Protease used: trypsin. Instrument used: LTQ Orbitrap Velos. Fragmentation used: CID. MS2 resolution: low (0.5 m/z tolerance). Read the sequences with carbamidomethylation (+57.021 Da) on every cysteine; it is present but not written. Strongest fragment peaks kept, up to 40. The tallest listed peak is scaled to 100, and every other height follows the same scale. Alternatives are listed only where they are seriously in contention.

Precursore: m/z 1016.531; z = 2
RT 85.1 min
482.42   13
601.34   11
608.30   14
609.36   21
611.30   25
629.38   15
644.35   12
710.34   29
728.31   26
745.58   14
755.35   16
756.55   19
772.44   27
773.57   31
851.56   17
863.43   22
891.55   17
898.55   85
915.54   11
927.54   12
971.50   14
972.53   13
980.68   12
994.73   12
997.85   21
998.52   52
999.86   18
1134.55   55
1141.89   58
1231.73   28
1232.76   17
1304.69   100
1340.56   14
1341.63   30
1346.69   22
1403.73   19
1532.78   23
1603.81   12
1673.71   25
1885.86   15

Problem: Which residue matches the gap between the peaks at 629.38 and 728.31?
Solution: Gap: 98.93 | Match: valine (V) | Residue mass: 99.07

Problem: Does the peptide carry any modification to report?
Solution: No reportable modification.

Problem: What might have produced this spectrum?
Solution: SVEIAEVYDQPEALEVIK
Chance of being right: 0.99
Not ruled out: none

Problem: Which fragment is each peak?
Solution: y8 at 898.55, y10 +DQ at 1141.89, y11 +Y at 1304.69, y12 +V at 1403.73, y13 +E at 1532.78, y14 +A at 1603.81, b6 at 629.38, b7 +V at 728.31, b8 +Y at 891.55, b10 +DQ at 1134.55, b11 +P at 1231.73, b15 at 1673.71, b17 +VI at 1885.86, b5-H2O at 482.42, b6-H2O at 611.30, b7-H2O at 710.34, a8 at 863.43, y5 or a6 at 601.34, b11 isotope at 1232.76

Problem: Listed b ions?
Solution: b6, b7, b8, b10, b11, b15 and b17.